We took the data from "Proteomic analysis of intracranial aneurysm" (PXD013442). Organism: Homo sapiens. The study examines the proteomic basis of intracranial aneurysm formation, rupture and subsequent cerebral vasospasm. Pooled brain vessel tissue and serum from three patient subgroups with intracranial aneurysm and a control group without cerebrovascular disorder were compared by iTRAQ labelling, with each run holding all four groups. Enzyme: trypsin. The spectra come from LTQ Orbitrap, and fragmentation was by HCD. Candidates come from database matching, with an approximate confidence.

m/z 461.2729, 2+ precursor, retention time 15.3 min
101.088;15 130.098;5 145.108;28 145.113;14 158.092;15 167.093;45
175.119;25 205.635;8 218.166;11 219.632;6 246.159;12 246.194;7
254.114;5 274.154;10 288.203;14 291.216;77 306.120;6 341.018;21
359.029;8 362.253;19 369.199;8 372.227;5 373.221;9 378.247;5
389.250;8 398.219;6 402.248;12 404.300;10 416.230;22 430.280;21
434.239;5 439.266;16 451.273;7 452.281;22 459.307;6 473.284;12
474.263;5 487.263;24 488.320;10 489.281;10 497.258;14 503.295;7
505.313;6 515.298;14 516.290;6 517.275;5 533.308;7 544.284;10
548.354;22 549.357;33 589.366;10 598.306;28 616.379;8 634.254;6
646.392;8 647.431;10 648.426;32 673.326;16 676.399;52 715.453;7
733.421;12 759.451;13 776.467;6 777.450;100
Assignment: (itraq4)-TSTVLTR - good
Elemental formula: C36[13C]3H72N11[15N]O13
Intensity explained: 26%
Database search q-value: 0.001
Order taken from the database: none
Ions assigned:
101.088;15(?) 130.098;5(?) 145.108;28(intact tag) 145.113;14(?) 158.092;15(y1-NH3) 167.093;45(?)
175.119;25(y1) 205.635;8(?) 218.166;11(a1) 219.632;6(?) 246.159;12(b1) 246.194;7(?)
254.114;5(?) 274.154;10(?) 288.203;14(?) 291.216;77(?) 306.120;6(?) 341.018;21(?)
359.029;8(?) 362.253;19(?) 369.199;8(?) 372.227;5(y3-NH3) 373.221;9(?) 378.247;5(?)
389.250;8(y3) 398.219;6(?) 402.248;12(?) 404.300;10(?) 416.230;22(b3-H2O) 430.280;21(?)
434.239;5(b3) 439.266;16(?) 451.273;7(?) 452.281;22(parent-H2O²⁺) 459.307;6(?) 473.284;12(?)
474.263;5(?) 487.263;24(?) 488.320;10(y4) 489.281;10(?) 497.258;14(?) 503.295;7(?)
505.313;6(a4) 515.298;14(b4-H2O) 516.290;6(?) 517.275;5(?) 533.308;7(b4) 544.284;10(?)
548.354;22(?) 549.357;33(?) 589.366;10(y5) 598.306;28(?) 616.379;8(?) 634.254;6(?)
646.392;8(b5) 647.431;10(?) 648.426;32(?) 673.326;16(?) 676.399;52(y6) 715.453;7(?)
733.421;12(?) 759.451;13(?) 776.467;6(?) 777.450;100(?)